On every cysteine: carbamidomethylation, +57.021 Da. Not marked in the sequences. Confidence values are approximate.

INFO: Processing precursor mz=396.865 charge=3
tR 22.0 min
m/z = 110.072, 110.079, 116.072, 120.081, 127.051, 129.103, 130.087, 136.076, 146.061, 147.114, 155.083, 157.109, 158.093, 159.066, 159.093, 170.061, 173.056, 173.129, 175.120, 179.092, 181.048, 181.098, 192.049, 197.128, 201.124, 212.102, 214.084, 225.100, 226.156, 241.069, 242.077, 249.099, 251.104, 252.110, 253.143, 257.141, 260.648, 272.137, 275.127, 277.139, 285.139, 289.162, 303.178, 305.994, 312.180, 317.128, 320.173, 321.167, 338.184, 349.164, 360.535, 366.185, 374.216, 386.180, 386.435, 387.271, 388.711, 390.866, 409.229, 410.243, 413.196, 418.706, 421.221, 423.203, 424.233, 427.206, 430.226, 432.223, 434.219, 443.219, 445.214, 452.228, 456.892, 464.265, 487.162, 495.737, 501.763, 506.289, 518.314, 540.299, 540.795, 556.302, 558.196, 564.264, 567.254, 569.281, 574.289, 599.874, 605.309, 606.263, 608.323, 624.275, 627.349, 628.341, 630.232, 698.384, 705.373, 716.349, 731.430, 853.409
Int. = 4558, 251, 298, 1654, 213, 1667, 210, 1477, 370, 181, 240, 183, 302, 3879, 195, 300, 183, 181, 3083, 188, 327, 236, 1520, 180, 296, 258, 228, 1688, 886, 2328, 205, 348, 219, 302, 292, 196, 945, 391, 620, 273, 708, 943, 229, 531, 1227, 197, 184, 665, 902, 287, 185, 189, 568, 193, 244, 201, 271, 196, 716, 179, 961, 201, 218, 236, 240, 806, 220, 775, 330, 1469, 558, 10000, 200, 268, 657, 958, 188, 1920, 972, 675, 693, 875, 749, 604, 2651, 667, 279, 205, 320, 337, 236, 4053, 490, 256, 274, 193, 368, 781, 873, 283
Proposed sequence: HSLNIGDYNR
Assignment confidence: 99%
Theoretical neutral mass: 1187.5683 Da; Matched intensity: 43%; Bond coverage: 7 of 9; Taxon: Homo sapiens; Observed mass: 1187.573 Da
Peaks accounted for: y(1)+ = 175.120, y(2)+ = 289.162, y(4)+ = 567.254, y(5)+ = 624.275, b(2)+ = 225.100, b(3)+ = 338.184, b(4)+ = 452.228, y(1)-H2O+ = 157.109, y(1)-NH3+ = 158.093, y(2)-NH3+ = 272.137, y(4)-H2O++ = 275.127, y(5)-H2O+ = 606.263, b(3)-H2O+ = 320.173, b(4)-H2O+ = 434.219, b(6)-NH3+ = 605.309, a(4)+ = 424.233, internal GD = 173.056, internal SL-CO = 173.129, internal SL = 201.124, imm(H) = 110.072, imm(Y) = 136.076

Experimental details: In terms of species, the sample is from Homo sapiens. Peptides were produced with trypsin as the protease. Fragmentation method: HCD.